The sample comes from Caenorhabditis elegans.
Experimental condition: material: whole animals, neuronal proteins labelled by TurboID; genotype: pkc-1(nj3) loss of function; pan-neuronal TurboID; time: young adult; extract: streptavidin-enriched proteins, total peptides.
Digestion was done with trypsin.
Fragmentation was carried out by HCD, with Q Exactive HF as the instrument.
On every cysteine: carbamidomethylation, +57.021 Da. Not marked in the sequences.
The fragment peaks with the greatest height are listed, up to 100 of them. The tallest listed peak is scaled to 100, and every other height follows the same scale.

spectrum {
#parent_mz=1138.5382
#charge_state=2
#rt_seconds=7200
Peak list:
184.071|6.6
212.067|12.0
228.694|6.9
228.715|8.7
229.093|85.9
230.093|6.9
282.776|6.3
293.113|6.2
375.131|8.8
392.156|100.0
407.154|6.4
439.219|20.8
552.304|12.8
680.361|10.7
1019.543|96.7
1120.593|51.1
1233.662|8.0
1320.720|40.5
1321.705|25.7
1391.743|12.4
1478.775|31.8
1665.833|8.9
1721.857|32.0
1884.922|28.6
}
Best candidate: NNYYGGESASLTPLEQLYEK, 99%
Formula: C101H150N24O36; Mass error: -1.1 ppm; Explained intensity: 83%; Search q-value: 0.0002; Protein match: Rab GDP dissociation inhibitor (gdi-1, Q2V4S2); Position in protein: 36-55; Stretches of unproven order: G5-E7, A9-S10, P13-E15, Y18-K20
Marked peaks: b2-NH3 (212.067), b2 (229.093), int YE (293.113), b3-NH3 (375.131), b3 (392.156), int YGGE (407.154), y3 (439.219), y4 (552.304), y5 (680.361), y8 (1019.543), y9 (1120.593), y10 (1233.662), y12 (1391.743), y13 (1478.775), y16 (1721.857), y17 (1884.922)